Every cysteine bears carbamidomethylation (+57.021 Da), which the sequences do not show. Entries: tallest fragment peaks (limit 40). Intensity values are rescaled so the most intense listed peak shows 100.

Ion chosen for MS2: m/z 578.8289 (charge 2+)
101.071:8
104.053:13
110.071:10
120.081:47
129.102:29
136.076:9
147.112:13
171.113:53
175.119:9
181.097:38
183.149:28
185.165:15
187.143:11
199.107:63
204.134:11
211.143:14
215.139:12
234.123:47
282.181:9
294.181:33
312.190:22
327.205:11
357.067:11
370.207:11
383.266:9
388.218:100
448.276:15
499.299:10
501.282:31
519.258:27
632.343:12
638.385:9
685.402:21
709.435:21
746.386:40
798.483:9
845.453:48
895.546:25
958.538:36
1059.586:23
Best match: PLTVNAPFAAR, 0.70; alternatively none of these, 0.30
Peaks accounted for:
y1: 175.119
y6: 632.343
y7: 746.386
y8: 845.453
y10: 1059.586
b2: 211.143
b3: 312.190
b3-H2O: 294.181
a2: 183.149
Imm-F: 120.081

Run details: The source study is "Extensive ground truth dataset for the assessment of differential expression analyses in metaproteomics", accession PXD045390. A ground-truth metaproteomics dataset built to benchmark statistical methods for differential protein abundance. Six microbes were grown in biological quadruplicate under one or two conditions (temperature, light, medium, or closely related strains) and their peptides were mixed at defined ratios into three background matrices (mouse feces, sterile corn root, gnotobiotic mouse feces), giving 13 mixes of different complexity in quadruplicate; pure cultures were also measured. Digestion was done with trypsin. Instrument = Orbitrap Exploris 480; fragmentation = HCD.